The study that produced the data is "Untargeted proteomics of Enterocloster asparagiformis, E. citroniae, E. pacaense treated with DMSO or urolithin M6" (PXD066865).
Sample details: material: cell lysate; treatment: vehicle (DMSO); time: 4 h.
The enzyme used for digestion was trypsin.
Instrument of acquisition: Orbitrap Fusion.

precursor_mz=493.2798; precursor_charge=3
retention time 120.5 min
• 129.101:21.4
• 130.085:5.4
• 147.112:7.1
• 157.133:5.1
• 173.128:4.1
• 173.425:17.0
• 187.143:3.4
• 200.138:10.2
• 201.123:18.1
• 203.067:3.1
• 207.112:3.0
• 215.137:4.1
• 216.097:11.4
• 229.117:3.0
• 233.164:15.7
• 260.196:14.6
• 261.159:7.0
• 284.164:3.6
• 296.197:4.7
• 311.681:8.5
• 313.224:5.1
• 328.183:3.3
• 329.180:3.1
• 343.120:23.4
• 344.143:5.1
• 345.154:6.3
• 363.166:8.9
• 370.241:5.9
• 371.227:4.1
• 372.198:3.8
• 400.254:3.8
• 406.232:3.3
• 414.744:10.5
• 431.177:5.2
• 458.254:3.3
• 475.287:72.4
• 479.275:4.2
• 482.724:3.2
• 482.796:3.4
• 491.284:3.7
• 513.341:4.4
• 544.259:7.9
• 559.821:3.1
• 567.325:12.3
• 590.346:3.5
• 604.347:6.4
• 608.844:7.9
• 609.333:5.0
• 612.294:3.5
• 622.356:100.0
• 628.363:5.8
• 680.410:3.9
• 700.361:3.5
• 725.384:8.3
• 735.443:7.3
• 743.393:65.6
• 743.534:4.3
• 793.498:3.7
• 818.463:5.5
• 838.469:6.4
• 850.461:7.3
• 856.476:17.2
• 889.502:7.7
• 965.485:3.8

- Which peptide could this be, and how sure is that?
  AKLSLDDLFSQIK
Confidence: near certain
Other possibilities: none close

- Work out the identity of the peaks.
  129.10: y1-H2O, 130.09: y1-NH3, 147.11: y1, 173.13: int. LS-CO, 200.14: b2, 201.12: int. LS, 216.10: int. SQ, 229.12: int. LD, 233.16: int. LF-CO, 260.20: y2, 261.16: int. LF, 296.20: b3-NH3, 311.68: y5 2+, 313.22: b3, 329.18: int. SQI, 344.14: int. LDD, 345.15: int. FSQ-H2O, 363.17: int. FSQ, 370.24: y3-H2O, 371.23: y3-NH3, 372.20: b7 2+, 400.25: b4, 431.18: int. SLDD, 458.25: y4-NH3, 475.29: y4, 513.34: b5, 604.35: y5-H2O, 622.36: y5, 628.36: b6, 725.38: b7-H2O, 735.44: y6, 743.39: b7, 838.47: b8-H2O, 850.46: y7, 856.48: b8, 965.49: y8

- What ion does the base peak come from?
  For m/z 622.356, the assignment is y5: the last 5 residues (FSQIK), charge 1+.

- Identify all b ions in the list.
  b2, b3, b4, b5, b6, b7 and b8.

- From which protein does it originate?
  Translation initiation factor IF-2 (infB, A0ABV2G4P3, Enterocloster citroniae), residues 926 to 938 (not unique: other genes encoding it, 2).

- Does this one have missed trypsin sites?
  n = 1; after K2.